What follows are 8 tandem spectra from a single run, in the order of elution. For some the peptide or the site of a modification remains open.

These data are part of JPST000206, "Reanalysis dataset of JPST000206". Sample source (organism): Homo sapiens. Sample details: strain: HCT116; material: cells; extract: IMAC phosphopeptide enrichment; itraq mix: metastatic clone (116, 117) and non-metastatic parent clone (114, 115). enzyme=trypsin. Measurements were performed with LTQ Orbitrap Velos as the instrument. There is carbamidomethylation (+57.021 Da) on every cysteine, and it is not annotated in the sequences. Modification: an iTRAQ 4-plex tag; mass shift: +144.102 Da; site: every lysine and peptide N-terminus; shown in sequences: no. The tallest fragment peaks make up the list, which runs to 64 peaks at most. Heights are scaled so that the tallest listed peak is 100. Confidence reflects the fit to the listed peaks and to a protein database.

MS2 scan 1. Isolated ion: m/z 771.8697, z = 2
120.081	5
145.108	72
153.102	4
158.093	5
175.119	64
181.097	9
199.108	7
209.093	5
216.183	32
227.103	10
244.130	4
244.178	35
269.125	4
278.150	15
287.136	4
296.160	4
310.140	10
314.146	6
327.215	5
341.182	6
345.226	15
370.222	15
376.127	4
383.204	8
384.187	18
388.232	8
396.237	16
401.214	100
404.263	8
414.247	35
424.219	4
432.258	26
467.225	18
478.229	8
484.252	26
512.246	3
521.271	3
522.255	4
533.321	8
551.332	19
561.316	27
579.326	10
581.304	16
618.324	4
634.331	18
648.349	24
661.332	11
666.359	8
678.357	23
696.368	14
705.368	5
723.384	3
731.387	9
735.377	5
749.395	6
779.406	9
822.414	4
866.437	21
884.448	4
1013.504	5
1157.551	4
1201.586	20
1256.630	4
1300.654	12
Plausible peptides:
1. VTSFSTPPT(ph)PER | 75%
2. VTSFST(ph)PPTPER | 20%
Protein match: Uncharacterized protein KIAA0930 (KIAA0930, Q6ICG6); Protein positions: 285-296; Organism: Homo sapiens
Fragment assignments, taking the likeliest candidate:
120.081	5	imm. F
145.108	72	cleaved tag
153.102	4	?
158.093	5	y1-NH3
175.119	64	y1
181.097	9	int(TP-H2O)
199.108	7	int(TP)
209.093	5	int(PE-H2O)
216.183	32	a1
227.103	10	int(PE)
244.130	4	?
244.178	35	b1
269.125	4	?
278.150	15	int(TPP-H2O)
287.136	4	y2-NH3
296.160	4	int(TPP)
310.140	10	?
314.146	6	?
327.215	5	b2-H2O
341.182	6	?
345.226	15	b2
370.222	15	?
376.127	4	int(PPT(ph))
383.204	8	y3-H2O
384.187	18	y3-NH3
388.232	8	?
396.237	16	?
401.214	100	y3
404.263	8	a3
414.247	35	b3-H2O
424.219	4	?
432.258	26	b3
467.225	18	?
478.229	8	?
484.252	26	y4-H3PO4
512.246	3	?
521.271	3	?
522.255	4	?
533.321	8	?
551.332	19	a4
561.316	27	b4-H2O
579.326	10	b4
581.304	16	y5-H3PO4
618.324	4	?
634.331	18	?
648.349	24	b5-H2O
661.332	11	?
666.359	8	b5
678.357	23	y6-H3PO4
696.368	14	?
705.368	5	?
723.384	3	?
731.387	9	?
735.377	5	?
749.395	6	b6-H2O
779.406	9	y7-H3PO4
822.414	4	?
866.437	21	y8-H3PO4
884.448	4	?
1013.504	5	y9-H3PO4
1157.551	4	?
1201.586	20	y11-H3PO4
1256.630	4	?
1300.654	12	?

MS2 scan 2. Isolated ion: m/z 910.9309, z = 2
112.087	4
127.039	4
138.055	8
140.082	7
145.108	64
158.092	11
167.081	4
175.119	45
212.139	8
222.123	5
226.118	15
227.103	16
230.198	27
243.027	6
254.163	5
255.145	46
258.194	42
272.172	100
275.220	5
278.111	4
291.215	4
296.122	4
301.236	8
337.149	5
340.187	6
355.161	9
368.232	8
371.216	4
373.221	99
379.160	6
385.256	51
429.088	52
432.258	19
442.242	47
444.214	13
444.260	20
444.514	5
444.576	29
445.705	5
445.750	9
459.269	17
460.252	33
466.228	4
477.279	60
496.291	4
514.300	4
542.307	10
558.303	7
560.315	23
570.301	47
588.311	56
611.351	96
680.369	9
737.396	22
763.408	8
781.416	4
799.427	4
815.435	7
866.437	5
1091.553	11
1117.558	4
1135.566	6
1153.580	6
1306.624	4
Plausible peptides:
1. LDSQPQETS(ph)PELPR | 90%
2. LDSQPQET(ph)SPELPR | 10%
Modified residues: phosphorylation on S9; Share of listed intensity explained: 70%; Protein match: TRAF-type zinc finger domain-containing protein 1 (TRAFD1, O14545); Protein positions: 407-420; Organism: Homo sapiens
Fragment assignments, taking the likeliest candidate:
112.087	4	imm. R-NH3
127.039	4	?
138.055	8	?
140.082	7	?
145.108	64	cleaved tag
158.092	11	y1-NH3
167.081	4	?
175.119	45	y1
212.139	8	?
222.123	5	?
226.118	15	int(QP)
227.103	16	int(PE)
230.198	27	a1
243.027	6	?
254.163	5	y2-H2O
255.145	46	y2-NH3
258.194	42	b1
272.172	100	y2
275.220	5	?
278.111	4	?
291.215	4	?
296.122	4	?
301.236	8	?
337.149	5	int(PQE-H2O)
340.187	6	int(PEL)
355.161	9	int(PQE)
368.232	8	y3-NH3
371.216	4	?
373.221	99	b2
379.160	6	?
385.256	51	y3
429.088	52	?
432.258	19	a3
442.242	47	b3-H2O
444.214	13	?
444.260	20	?
444.514	5	?
444.576	29	?
445.705	5	?
445.750	9	?
459.269	17	?
460.252	33	b3
466.228	4	?
477.279	60	?
496.291	4	y4-H2O
514.300	4	y4
542.307	10	?
558.303	7	?
560.315	23	a4
570.301	47	b4-H2O
588.311	56	b4
611.351	96	y5
680.369	9	y6-H3PO4
737.396	22	?
763.408	8	?
781.416	4	y7-H3PO4
799.427	4	?
815.435	7	?
866.437	5	?
1091.553	11	?
1117.558	4	?
1135.566	6	y10-H3PO4
1153.580	6	?
1306.624	4	?

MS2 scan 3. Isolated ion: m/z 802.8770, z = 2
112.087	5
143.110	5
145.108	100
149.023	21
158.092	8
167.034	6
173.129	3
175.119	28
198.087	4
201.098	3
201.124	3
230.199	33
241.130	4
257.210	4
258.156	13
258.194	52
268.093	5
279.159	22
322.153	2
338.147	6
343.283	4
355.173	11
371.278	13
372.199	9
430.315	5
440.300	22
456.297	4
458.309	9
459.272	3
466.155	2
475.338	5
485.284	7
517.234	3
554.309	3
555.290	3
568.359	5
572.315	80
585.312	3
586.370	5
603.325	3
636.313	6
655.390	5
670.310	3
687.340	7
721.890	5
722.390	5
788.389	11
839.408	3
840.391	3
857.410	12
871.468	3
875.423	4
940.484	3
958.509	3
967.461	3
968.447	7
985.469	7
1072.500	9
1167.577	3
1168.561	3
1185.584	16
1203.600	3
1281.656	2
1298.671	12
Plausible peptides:
1. ILSQS(ph)TDSLNM(ox)R | 75%
2. ILSQST(ph)DSLNM(ox)R | 20%
Protein match: Rho guanine nucleotide exchange factor 2 (ARHGEF2, Q92974); Protein positions: 170-181; Organism: Homo sapiens
Fragment assignments, taking the likeliest candidate:
112.087	5	imm. R-NH3
143.110	5	?
145.108	100	cleaved tag
149.023	21	?
158.092	8	y1-NH3
167.034	6	?
173.129	3	?
175.119	28	y1
198.087	4	?
201.098	3	?
201.124	3	?
230.199	33	a1
241.130	4	?
257.210	4	?
258.156	13	y2-CH4SO
258.194	52	b1
268.093	5	?
279.159	22	?
322.153	2	y2
338.147	6	?
343.283	4	a2
355.173	11	?
371.278	13	b2
372.199	9	y3-CH4SO
430.315	5	a3
440.300	22	b3-H2O
456.297	4	?
458.309	9	b3
459.272	3	?
466.155	2	?
475.338	5	?
485.284	7	y4-CH4SO
517.234	3	?
554.309	3	?
555.290	3	?
568.359	5	b4-H2O
572.315	80	y5-CH4SO
585.312	3	?
586.370	5	b4
603.325	3	?
636.313	6	y5
655.390	5	b5-H3PO4
670.310	3	?
687.340	7	y6-CH4SO
721.890	5	?
722.390	5	?
788.389	11	y7-CH4SO
839.408	3	?
840.391	3	?
857.410	12	?
871.468	3	b7-H3PO4
875.423	4	?
940.484	3	?
958.509	3	?
967.461	3	?
968.447	7	?
985.469	7	?
1072.500	9	?
1167.577	3	?
1168.561	3	?
1185.584	16	?
1203.600	3	?
1281.656	2	?
1298.671	12	?

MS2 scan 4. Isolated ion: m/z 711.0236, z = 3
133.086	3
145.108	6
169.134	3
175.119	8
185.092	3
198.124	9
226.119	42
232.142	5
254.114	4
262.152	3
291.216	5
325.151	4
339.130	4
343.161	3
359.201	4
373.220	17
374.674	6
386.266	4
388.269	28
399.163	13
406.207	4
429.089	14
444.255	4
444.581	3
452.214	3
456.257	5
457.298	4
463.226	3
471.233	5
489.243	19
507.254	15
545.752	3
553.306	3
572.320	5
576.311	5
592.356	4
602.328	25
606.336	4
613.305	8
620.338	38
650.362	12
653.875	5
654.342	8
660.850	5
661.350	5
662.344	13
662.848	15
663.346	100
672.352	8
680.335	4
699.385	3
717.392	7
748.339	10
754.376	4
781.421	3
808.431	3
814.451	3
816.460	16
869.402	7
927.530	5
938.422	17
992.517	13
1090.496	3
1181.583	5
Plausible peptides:
1. SSSTLPVPQPSSAPPT(ph)PTR | 98%
Modified residues: phosphorylation on T16; Share of listed intensity explained: 37%; Protein match: Retinoblastoma-like protein 2 (RBL2, Q08999); Protein positions: 971-989; Organism: Homo sapiens
Fragment assignments:
133.086	3	?
145.108	6	cleaved tag
169.134	3	?
175.119	8	y1
185.092	3	?
198.124	9	?
226.119	42	?
232.142	5	b1
254.114	4	?
262.152	3	?
291.216	5	?
325.151	4	?
339.130	4	?
343.161	3	int(PSSA)
359.201	4	?
373.220	17	y3
374.674	6	y6++
386.266	4	?
388.269	28	?
399.163	13	?
406.207	4	b3
429.089	14	?
444.255	4	?
444.581	3	?
452.214	3	?
456.257	5	y4-H3PO4
457.298	4	?
463.226	3	?
471.233	5	?
489.243	19	b4-H2O
507.254	15	b4
545.752	3	y10++
553.306	3	y5-H3PO4
572.320	5	?
576.311	5	?
592.356	4	?
602.328	25	b5-H2O
606.336	4	?
613.305	8	?
620.338	38	b5
650.362	12	y6-H3PO4
653.875	5	?
654.342	8	?
660.850	5	?
661.350	5	?
662.344	13	?
662.848	15	?
663.346	100	?
672.352	8	?
680.335	4	?
699.385	3	b6-H2O
717.392	7	b6
748.339	10	y6
754.376	4	?
781.421	3	?
808.431	3	y8-H3PO4
814.451	3	y16-H3PO4++
816.460	16	b7
869.402	7	?
927.530	5	?
938.422	17	?
992.517	13	y10-H3PO4
1090.496	3	y10
1181.583	5	?

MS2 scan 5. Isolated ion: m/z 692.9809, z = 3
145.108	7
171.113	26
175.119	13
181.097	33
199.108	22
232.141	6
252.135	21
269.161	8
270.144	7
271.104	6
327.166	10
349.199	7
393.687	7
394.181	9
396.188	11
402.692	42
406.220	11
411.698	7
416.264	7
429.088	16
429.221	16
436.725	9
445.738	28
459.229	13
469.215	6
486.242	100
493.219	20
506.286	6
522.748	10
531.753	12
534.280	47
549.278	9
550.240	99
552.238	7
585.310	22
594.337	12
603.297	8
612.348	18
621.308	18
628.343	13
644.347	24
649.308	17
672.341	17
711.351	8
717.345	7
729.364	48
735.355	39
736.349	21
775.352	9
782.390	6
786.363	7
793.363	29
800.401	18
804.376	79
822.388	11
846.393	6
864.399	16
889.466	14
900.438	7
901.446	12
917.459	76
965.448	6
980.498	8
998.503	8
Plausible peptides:
1. GFGQSNS(ph)LPTAGSVGGGM(ox)GR | 80%
2. GFGQSNSLPT(ph)AGSVGGGM(ox)GR | 15%
Protein match: Protein Smaug homolog 1 (SAMD4A, Q9UPU9); Protein positions: 574-593; Organism: Homo sapiens
Fragment assignments, taking the likeliest candidate:
145.108	7	cleaved tag
171.113	26	int(PT-CO)
175.119	13	y1
181.097	33	int(PT-H2O)
199.108	22	int(PT)
232.141	6	y2
252.135	21	int(PTA-H2O)
269.161	8	?
270.144	7	int(PTA)
271.104	6	?
327.166	10	int(PTAG)
349.199	7	b2
393.687	7	?
394.181	9	?
396.188	11	?
402.692	42	?
406.220	11	b3
411.698	7	?
416.264	7	?
429.088	16	?
429.221	16	y5-CH4SO
436.725	9	?
445.738	28	?
459.229	13	?
469.215	6	?
486.242	100	y6-CH4SO
493.219	20	y5
506.286	6	a4
522.748	10	y12-H2O++
531.753	12	y12++
534.280	47	b4
549.278	9	?
550.240	99	y6
552.238	7	?
585.310	22	y7-CH4SO
594.337	12	?
603.297	8	b5-H2O
612.348	18	?
621.308	18	b5
628.343	13	?
644.347	24	?
649.308	17	y7
672.341	17	y8-CH4SO
711.351	8	?
717.345	7	b6-H2O
729.364	48	y9-CH4SO
735.355	39	b6
736.349	21	b6 iso1
775.352	9	y9-H2O
782.390	6	?
786.363	7	?
793.363	29	y9
800.401	18	y10-CH4SO
804.376	79	b7-H3PO4
822.388	11	?
846.393	6	y10-H2O
864.399	16	y10
889.466	14	?
900.438	7	?
901.446	12	y11-CH4SO
917.459	76	b8-H3PO4
965.448	6	y11
980.498	8	?
998.503	8	y12-CH4SO

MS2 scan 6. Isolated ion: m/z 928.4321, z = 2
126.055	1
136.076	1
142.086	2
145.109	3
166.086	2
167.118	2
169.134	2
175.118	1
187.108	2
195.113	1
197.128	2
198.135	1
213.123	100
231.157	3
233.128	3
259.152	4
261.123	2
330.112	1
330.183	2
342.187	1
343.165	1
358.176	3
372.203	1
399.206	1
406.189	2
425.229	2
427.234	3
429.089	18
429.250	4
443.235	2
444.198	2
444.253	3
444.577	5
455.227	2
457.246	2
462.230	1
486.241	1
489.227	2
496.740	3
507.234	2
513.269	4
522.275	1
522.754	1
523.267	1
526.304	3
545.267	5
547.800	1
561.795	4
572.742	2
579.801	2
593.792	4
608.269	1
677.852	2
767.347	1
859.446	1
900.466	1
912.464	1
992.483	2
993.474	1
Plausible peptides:
1. NM(ox)TPYRS(ph)PPPYVPP | 95%
Modified residues: oxidation on M2 and phosphorylation on S7; Share of listed intensity explained: 66%; Protein match: Dystroglycan 1 (DAG1, Q14118); Protein positions: 882-895; Organism: Homo sapiens
Fragment assignments:
126.055	1	?
136.076	1	imm. Y
142.086	2	?
145.109	3	cleaved tag
166.086	2	?
167.118	2	?
169.134	2	int(VP-CO)
175.118	1	?
187.108	2	?
195.113	1	y2-H2O
197.128	2	int(VP)
198.135	1	?
213.123	100	y2
231.157	3	a1
233.128	3	int(PY-CO)
259.152	4	b1
261.123	2	int(PY)
330.112	1	?
330.183	2	?
342.187	1	b2-CH4SO
343.165	1	?
358.176	3	int(PPY)
372.203	1	?
399.206	1	?
406.189	2	b2
425.229	2	?
427.234	3	?
429.089	18	?
429.250	4	?
443.235	2	b3-CH4SO
444.198	2	?
444.253	3	?
444.577	5	?
455.227	2	int(PPPY)
457.246	2	y4-H2O
462.230	1	?
486.241	1	?
489.227	2	b3-H2O
496.740	3	b7-H3PO4++
507.234	2	b3
513.269	4	?
522.275	1	?
522.754	1	?
523.267	1	?
526.304	3	?
545.267	5	y9++
547.800	1	?
561.795	4	?
572.742	2	?
579.801	2	?
593.792	4	b9-H3PO4++
608.269	1	?
677.852	2	?
767.347	1	b5
859.446	1	b6-CH4SO
900.466	1	?
912.464	1	?
992.483	2	b7-H3PO4
993.474	1	b7-H3PO4 iso1

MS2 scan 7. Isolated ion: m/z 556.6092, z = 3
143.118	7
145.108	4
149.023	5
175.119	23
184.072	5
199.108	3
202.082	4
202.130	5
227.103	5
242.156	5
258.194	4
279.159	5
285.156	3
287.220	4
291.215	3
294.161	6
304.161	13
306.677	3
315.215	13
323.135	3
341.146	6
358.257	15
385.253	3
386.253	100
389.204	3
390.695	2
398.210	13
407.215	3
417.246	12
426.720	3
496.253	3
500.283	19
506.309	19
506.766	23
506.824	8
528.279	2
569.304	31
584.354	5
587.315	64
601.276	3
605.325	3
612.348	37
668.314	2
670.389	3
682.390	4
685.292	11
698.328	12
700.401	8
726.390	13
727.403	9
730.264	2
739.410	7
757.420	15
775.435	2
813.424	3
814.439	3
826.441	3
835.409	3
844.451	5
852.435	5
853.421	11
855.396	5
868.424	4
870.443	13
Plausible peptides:
1. LGAPENSGIST(ph)LER | 95%
Modified residues: phosphorylation on T11; Share of listed intensity explained: 69%; Protein match: FERM, ARHGEF and pleckstrin domain-containing protein 1 (FARP1, Q9Y4F1); Protein positions: 14-27; Organism: Homo sapiens
Fragment assignments:
143.118	7	?
145.108	4	cleaved tag
149.023	5	?
175.119	23	y1
184.072	5	int(NS-H2O)
199.108	3	int(PE-CO)
202.082	4	int(NS)
202.130	5	?
227.103	5	int(PE)
242.156	5	?
258.194	4	b1
279.159	5	?
285.156	3	?
287.220	4	a2
291.215	3	?
294.161	6	y5-H3PO4++
304.161	13	y2
306.677	3	?
315.215	13	b2
323.135	3	int(PEN-H2O)
341.146	6	int(PEN)
358.257	15	a3
385.253	3	?
386.253	100	b3
389.204	3	?
390.695	2	?
398.210	13	?
407.215	3	?
417.246	12	y3
426.720	3	?
496.253	3	?
500.283	19	y4-H3PO4
506.309	19	?
506.766	23	?
506.824	8	?
528.279	2	?
569.304	31	?
584.354	5	a5
587.315	64	y5-H3PO4
601.276	3	?
605.325	3	?
612.348	37	b5
668.314	2	?
670.389	3	?
682.390	4	?
685.292	11	y5
698.328	12	?
700.401	8	y6-H3PO4
726.390	13	b6
727.403	9	b6 iso1
730.264	2	?
739.410	7	?
757.420	15	y7-H3PO4
775.435	2	?
813.424	3	b7
814.439	3	?
826.441	3	?
835.409	3	?
844.451	5	y8-H3PO4
852.435	5	b8-H2O
853.421	11	b8-NH3
855.396	5	y7
868.424	4	?
870.443	13	b8

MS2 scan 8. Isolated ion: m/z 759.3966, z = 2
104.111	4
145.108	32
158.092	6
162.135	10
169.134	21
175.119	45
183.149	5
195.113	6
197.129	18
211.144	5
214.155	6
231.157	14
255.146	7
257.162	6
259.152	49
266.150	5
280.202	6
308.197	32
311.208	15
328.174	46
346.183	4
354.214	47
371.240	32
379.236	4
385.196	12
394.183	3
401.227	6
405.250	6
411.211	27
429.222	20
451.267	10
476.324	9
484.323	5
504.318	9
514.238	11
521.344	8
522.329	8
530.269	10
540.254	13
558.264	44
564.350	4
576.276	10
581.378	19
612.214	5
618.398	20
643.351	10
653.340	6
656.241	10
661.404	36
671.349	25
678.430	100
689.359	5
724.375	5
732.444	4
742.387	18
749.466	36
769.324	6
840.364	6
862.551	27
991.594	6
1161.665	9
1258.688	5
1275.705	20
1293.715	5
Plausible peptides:
1. NST(ph)ELAPPLPVR | 85%
2. NS(ph)TELAPPLPVR | 10%
Modified residues: phosphorylation on T3; Share of listed intensity explained: 75%; Protein match: Dedicator of cytokinesis protein 5 (DOCK5, Q9H7D0); Protein positions: 1833-1844; Organism: Homo sapiens
Fragment assignments, taking the likeliest candidate:
104.111	4	?
145.108	32	cleaved tag
158.092	6	y1-NH3
162.135	10	?
169.134	21	int(PV-CO)
175.119	45	y1
183.149	5	int(PL-CO)
195.113	6	int(PP)
197.129	18	int(PV)
211.144	5	int(PL)
214.155	6	?
231.157	14	a1
255.146	7	?
257.162	6	y2-NH3
259.152	49	b1
266.150	5	int(APP)
280.202	6	?
308.197	32	int(PPL)
311.208	15	?
328.174	46	b2-H2O
346.183	4	b2
354.214	47	y3-NH3
371.240	32	y3
379.236	4	int(LAPP)
385.196	12	?
394.183	3	?
401.227	6	?
405.250	6	int(PPLP)
411.211	27	?
429.222	20	b3-H3PO4
451.267	10	?
476.324	9	?
484.323	5	y4
504.318	9	int(PPLPV)
514.238	11	?
521.344	8	?
522.329	8	?
530.269	10	?
540.254	13	?
558.264	44	b4-H3PO4
564.350	4	y5-NH3
576.276	10	?
581.378	19	y5
612.214	5	?
618.398	20	?
643.351	10	?
653.340	6	?
656.241	10	b4
661.404	36	y6-NH3
671.349	25	b5-H3PO4
678.430	100	y6
689.359	5	?
724.375	5	?
732.444	4	y7-NH3
742.387	18	b6-H3PO4
749.466	36	y7
769.324	6	b5
840.364	6	b6
862.551	27	y8
991.594	6	y9
1161.665	9	y11-H3PO4
1258.688	5	?
1275.705	20	?
1293.715	5	?